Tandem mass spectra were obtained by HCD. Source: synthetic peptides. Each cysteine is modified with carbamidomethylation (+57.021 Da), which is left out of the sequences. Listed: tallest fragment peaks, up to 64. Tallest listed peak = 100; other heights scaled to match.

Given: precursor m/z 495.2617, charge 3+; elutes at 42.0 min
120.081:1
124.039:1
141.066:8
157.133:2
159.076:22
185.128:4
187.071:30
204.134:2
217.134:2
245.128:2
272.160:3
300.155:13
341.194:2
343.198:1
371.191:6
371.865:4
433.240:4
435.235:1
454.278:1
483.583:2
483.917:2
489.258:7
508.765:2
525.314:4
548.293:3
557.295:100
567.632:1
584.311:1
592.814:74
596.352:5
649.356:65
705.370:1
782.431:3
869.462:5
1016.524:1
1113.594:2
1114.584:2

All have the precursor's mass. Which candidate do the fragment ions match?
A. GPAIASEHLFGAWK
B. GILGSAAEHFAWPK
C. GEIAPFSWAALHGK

The answer is C. Ion types: b and y; matched: 0 for A, 0 for B and 16 for C.

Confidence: very strong, 99%
Assigned peaks: immonium F 120.081, internal IA-CO 157.133, a2 159.076, internal IA 185.128, b2 187.071, y2 204.134, internal PF-CO 217.134, internal PF 245.128, a3 272.160, b3 300.155, y3 341.194, a4 343.198, b4 371.191, y12³⁺ 433.240, y8²⁺ 435.235, y4 454.278, precursor-H2O³⁺ 489.258, y9²⁺ 508.765, y5 525.314, y10-H2O²⁺ 548.293, y10²⁺ 557.295, y11²⁺ 592.814, y6 596.352, y12²⁺ 649.356, y13-NH3²⁺ 705.370, y7 782.431, y8 869.462, y9 1016.524